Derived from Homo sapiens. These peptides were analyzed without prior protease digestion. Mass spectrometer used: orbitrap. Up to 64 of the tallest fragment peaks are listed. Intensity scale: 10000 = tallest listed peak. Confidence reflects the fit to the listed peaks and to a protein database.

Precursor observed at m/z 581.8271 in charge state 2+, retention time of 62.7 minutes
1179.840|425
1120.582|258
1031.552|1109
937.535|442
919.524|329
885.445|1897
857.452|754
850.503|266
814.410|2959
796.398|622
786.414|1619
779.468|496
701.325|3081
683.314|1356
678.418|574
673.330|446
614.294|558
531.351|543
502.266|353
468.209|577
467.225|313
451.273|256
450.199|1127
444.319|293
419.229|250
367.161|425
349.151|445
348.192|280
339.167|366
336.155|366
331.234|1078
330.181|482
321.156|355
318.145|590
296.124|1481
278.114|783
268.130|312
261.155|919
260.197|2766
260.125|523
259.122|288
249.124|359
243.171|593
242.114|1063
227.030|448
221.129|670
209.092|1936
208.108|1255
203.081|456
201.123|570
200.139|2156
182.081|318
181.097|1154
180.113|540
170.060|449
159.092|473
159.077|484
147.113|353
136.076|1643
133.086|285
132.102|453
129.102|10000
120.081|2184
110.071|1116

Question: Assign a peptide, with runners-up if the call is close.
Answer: QPSATFSLAKL
Confidence in the match: very high

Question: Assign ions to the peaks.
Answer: [(120.081, "imm F"), (132.102, "y1"), (159.077, "internal-SA"), (200.139, "internal-AK"), (201.123, "internal-SL"), (208.108, "b2-18"), (209.092, "b2-17"), (221.129, "internal-TF-28"), (242.114, "internal-SAT-18"), (243.171, "y2-17"), (249.124, "internal-TF"), (260.125, "internal-SAT"), (260.197, "y2"), (296.124, "b3-17"), (318.145, "internal-TFS-18"), (330.181, "internal-FSL-18"), (331.234, "y3"), (336.155, "internal-TFS"), (348.192, "internal-FSL"), (367.161, "b4-17"), (419.229, "internal-FSLA"), (444.319, "y4"), (467.225, "b5-18"), (468.209, "b5-17"), (531.351, "y5"), (614.294, "b6-18"), (678.418, "y6"), (701.325, "b7-18"), (779.468, "y7"), (814.410, "b8-18"), (850.503, "y8"), (885.445, "b9-18"), (919.524, "y9-18"), (937.535, "y9"), (1031.552, "b10")]

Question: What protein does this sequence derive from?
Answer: Histone acetyltransferase KAT6A (KAT6A, Q92794), residues 1746 to 1756; the same sequence is also encoded elsewhere (other genes: 1).

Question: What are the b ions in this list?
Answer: b10.

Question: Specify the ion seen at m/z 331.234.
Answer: Peak at m/z 331.234, assigned y3: the last 3 residues (AKL), charge 1+.

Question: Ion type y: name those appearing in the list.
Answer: y1, y2, y3, y4, y5, y6, y7, y8 and y9.